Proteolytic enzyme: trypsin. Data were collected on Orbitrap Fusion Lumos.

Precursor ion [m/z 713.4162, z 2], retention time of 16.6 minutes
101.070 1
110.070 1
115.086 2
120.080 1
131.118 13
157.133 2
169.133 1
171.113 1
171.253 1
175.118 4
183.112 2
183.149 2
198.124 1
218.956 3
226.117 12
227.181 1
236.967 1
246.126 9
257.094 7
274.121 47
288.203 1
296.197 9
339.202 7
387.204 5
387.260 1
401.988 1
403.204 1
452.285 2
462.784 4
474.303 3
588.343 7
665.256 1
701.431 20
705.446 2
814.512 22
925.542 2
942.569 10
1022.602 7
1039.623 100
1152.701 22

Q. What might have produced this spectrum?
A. LC[+57.0215]LPQILNSVLR (0.99)

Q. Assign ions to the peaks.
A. {"imm(Q)": 101.07, "y1": 175.12, "int PQ-CO": 198.12, "int PQ": 226.12, "a2": 246.13, "b2": 274.12, "y2": 288.20, "int LPQ": 339.20, "b3": 387.20, "int LPQI": 452.29, "y8-H2O^2": 462.78, "y4": 474.30, "y5": 588.34, "y6": 701.43, "y7": 814.51, "y8-NH3": 925.54, "y8": 942.57, "y9-NH3": 1022.60, "y9": 1039.62, "y10": 1152.70}